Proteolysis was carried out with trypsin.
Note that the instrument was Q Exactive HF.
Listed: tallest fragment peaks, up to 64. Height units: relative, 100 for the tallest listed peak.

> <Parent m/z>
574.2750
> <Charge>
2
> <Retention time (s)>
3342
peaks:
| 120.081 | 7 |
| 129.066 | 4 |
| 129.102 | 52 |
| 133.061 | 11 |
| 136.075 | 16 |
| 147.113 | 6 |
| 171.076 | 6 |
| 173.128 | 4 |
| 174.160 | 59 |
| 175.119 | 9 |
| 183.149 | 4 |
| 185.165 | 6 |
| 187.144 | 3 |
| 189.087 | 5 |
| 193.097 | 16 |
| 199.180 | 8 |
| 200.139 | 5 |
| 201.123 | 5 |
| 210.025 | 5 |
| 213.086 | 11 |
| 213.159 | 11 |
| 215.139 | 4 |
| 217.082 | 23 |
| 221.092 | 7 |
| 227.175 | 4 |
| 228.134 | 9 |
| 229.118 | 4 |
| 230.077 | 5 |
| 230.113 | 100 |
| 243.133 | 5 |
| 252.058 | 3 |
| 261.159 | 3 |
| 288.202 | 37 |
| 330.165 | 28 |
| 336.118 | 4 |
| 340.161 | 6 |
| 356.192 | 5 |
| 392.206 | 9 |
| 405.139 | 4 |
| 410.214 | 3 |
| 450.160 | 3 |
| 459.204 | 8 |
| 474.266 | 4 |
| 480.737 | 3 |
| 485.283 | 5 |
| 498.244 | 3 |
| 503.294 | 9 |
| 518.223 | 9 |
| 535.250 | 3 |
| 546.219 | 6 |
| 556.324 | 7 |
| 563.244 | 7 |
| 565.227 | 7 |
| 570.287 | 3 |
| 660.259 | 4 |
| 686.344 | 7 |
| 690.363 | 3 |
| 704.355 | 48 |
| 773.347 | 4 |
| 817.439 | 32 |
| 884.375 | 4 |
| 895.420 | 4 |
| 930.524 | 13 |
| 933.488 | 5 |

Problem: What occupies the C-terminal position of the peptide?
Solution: N = asparagine.

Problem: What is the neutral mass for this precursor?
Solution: With 1.00728 as the proton mass, (m/z − 1.00728) × 2 = 1146.535 Da.

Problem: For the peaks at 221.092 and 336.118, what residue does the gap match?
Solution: The observed gap, 115.026, agrees with the residue mass of aspartate (D), 115.027.

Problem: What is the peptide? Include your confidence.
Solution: GYDNINLQPN
Conf.: 99%

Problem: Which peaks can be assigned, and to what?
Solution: 230.113 -> y2 | 193.097 -> a2 | 136.075 -> imm. Y | 133.061 -> y1 | 213.086 -> y2-17 | 221.092 -> b2 | 563.244 -> b5 | 340.161 -> y3-18 | 546.219 -> b5-17 | 356.192 -> internal-NLQ | 773.347 -> b7-17 | 660.259 -> b6-17 | 336.118 -> b3 | 535.250 -> a5 | 450.160 -> b4